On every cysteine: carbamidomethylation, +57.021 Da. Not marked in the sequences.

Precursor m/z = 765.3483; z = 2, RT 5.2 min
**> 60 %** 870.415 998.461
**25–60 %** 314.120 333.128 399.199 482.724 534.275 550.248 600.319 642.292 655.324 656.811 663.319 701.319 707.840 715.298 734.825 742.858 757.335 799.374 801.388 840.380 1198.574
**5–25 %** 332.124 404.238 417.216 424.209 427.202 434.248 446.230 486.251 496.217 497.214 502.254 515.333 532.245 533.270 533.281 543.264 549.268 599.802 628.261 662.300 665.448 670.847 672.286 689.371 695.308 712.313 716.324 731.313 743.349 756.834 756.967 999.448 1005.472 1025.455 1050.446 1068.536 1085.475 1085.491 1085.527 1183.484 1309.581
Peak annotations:
y7-17^2	427.202
y4	533.270
y10^2	599.802
y5	662.300
y12^2	707.840
b7	731.313
p-17^2	756.834
p-17^2 13C	757.335
y6	799.374
y7	870.415
y8	998.461
y9	1085.491
y10	1198.574
Peptide: DSELSQAHEETQR, 0.99
Chemical formula: C60H96N20O27; Calculated monoisotopic mass: 1528.6754 Da; Error: +4.4 ppm; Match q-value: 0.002; Organism: Mus musculus; Neutral mass: 1528.682 Da; Stretches of unproven order: S2-E3, E10-R13

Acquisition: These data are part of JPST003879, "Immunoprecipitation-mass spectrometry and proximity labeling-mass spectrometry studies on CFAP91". The sample is from Mus musculus. The study asks which proteins interact with or lie close to the radial spoke 3 protein CFAP91 in mouse testis and sperm. Testis lysates from wild-type mice and from Cfap91 knockout mice rescued with a CFAP91-BioID2-3xFLAG transgene were immunoprecipitated with anti-FLAG. Sperm from the same genotypes were biotin-labelled and streptavidin pull-downs were analysed by LC-MS/MS. Sample details: method: nanoLC-MS/MS, timsTOF Pro. Proteins were proteolysed with trypsin.